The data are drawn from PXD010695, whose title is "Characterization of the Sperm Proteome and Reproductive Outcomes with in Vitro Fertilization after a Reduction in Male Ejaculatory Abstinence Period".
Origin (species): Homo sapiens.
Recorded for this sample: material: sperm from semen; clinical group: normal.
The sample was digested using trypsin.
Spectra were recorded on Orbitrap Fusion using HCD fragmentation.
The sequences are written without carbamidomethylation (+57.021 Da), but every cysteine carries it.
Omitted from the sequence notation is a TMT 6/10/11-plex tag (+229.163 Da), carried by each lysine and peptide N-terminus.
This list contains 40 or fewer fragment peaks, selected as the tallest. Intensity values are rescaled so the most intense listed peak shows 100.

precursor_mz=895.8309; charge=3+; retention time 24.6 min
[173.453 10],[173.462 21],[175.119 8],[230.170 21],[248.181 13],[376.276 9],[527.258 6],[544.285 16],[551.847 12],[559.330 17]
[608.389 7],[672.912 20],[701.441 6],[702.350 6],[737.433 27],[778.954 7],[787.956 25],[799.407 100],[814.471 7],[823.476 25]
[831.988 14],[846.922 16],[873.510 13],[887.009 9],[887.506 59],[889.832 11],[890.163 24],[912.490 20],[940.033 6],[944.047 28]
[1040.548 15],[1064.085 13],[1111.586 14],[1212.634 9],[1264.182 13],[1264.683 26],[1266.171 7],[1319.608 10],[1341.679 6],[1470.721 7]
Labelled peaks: 799.41 = y8+; 887.51 = b12++; 944.05 = b13++; 737.43 = b9++; 823.48 = b11++; 787.96 = b10++; 890.16 = precursor-NH3+++; 230.17 = tag ion; 672.91 = b8++; 912.49 = y9+; 559.33 = b3+; 544.29 = y5+; 1040.55 = y10+; 1111.59 = y11+; 1064.09 = y18++; 551.85 = b6++; 889.83 = precursor-H2O+++; 1212.63 = y12+; 175.12 = y1+; 814.47 = b11-H2O++; 778.95 = b10-H2O++; 608.39 = b7++; 1470.72 = y14+; 1341.68 = y13+; 527.26 = y5-NH3+; 702.35 = y7+
Best candidate: TLDKVSLEETAQLPSAPQGSR (almost certain)
Modifications: only the fixed ones | Monoisotopic mass: 2684.4751 Da | Bond coverage: 12 of 20 | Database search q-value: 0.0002 | Protein: Partner of Y14 and mago (PYM1, Q9BRP8) | Location: 112-132 | Taxon: Homo sapiens | Observed mass: 2684.471 Da | Order taken from the database: T1-D3, K4-S6, S15-A16, P17-S20